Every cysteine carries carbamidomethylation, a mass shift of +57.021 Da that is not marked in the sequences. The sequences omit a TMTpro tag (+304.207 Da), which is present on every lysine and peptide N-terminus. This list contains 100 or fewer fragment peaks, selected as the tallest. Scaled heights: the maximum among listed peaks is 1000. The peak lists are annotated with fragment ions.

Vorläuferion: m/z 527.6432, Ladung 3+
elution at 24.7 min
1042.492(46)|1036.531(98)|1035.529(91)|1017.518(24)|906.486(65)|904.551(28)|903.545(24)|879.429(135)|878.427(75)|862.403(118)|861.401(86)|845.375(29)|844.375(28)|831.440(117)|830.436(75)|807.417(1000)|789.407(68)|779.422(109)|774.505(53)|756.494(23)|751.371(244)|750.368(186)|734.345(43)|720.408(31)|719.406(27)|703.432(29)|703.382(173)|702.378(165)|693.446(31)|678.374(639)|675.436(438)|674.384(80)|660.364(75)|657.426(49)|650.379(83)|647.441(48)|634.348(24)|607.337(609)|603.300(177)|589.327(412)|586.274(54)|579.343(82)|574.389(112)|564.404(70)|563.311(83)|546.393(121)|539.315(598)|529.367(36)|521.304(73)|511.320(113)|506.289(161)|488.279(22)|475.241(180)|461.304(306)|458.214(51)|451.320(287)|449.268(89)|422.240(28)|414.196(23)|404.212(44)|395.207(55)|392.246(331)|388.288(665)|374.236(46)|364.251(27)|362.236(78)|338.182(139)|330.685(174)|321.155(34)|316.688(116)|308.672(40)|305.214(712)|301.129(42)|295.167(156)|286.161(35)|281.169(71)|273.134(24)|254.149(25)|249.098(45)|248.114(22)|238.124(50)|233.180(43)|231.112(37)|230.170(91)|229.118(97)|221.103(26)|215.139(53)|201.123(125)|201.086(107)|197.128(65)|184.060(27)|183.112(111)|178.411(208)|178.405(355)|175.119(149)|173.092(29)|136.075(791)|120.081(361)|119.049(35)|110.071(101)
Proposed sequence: no reliable match
Measured neutral mass: 1579.908 Da

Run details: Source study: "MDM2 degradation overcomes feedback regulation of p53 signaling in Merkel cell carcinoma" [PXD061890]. Species of origin: Homo sapiens. Proteins were cut into peptides with trypsin. Instrument = Orbitrap Fusion Lumos; fragmentation = HCD.